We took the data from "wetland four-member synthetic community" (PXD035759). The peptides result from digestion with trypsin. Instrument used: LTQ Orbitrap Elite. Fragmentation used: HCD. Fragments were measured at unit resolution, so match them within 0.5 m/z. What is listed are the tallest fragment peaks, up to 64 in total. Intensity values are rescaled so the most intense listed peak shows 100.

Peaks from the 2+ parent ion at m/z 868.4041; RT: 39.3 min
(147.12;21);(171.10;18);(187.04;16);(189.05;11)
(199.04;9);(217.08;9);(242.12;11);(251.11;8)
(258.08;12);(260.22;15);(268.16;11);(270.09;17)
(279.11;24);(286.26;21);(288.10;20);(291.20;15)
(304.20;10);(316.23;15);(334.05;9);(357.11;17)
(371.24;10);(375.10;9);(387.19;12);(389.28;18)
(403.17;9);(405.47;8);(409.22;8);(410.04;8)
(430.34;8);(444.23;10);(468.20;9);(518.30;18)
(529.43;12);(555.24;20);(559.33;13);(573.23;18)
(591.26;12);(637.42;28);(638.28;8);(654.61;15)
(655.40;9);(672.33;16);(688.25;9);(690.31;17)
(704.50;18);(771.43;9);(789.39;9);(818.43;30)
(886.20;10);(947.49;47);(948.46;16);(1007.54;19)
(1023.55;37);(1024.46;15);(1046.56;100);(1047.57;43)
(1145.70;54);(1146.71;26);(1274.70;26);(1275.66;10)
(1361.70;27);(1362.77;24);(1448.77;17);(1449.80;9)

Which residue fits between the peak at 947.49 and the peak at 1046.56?
The residue matching the gap of 99.07 is valine (V), residue mass 99.07.

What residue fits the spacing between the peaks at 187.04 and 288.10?
The gap is 101.06, which matches threonine (T), residue mass 101.05.

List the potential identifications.
ADTSSEVVENWEEIK
Certainty: 0.99
Could also be: none

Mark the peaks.
147.12 y1, 187.04 b2, 260.22 y2, 270.09 b3-H2O, 288.10 b3, 357.11 b4-H2O, 371.24 y3-H2O, 375.10 b4, 389.28 y3, 444.23 b5-H2O, 518.30 y4, 573.23 b6-H2O, 591.26 b6, 672.33 b7-H2O, 690.31 b7, 704.50 y5, 771.43 b8-H2O, 789.39 b8, 818.43 y6, 947.49 y7, 948.46 y7 iso1, 1046.56 y8, 1047.57 y8 iso1, 1145.70 y9, 1146.71 y9 iso1, 1274.70 y10, 1275.66 y10 iso1, 1361.70 y11, 1362.77 y11 iso1, 1448.77 y12, 1449.80 y12 iso1

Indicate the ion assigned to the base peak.
The peak at m/z 1046.56 is assigned to y8, which represents the last 8 residues (VENWEEIK), charge 1+.

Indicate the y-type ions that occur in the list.
y1, y2, y3, y4, y5, y6, y7, y8, y9, y10, y11 and y12.

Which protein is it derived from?
MazG family protein (Ccel_3086, B8I052, Ruminiclostridium cellulolyticum), residues 106 to 120.

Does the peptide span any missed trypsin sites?
Count: 0.